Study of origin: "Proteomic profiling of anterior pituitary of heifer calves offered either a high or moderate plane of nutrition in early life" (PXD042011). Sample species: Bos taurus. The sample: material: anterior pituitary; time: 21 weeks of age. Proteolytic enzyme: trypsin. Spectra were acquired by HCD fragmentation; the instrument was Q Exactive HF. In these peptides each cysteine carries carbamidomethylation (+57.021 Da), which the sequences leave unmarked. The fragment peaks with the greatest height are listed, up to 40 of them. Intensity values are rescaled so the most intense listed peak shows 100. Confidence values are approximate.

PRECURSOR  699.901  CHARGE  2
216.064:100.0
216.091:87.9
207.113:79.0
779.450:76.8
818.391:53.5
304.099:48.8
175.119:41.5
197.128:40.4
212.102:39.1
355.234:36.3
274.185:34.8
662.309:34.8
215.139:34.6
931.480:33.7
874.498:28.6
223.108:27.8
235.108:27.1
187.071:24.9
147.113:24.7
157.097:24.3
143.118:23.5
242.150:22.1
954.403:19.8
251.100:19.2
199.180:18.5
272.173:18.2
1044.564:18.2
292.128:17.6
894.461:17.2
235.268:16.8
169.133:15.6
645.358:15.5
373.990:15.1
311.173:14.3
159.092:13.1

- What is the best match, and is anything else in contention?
  QLLLLGVGSEDVR, probability 0.99

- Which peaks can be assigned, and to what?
  175.12 -> y1, 242.15 -> b2, 274.19 -> y2, 355.23 -> b3, 662.31 -> y6, 818.39 -> y8, 931.48 -> y9, 1044.56 -> y10

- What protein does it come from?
  von Willebrand factor A domain-containing protein 2 (VWA2, A0AAA9SUQ2), residues 472 to 484.

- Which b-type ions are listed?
  b2 and b3.

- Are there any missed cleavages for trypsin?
  Missed sites: 0.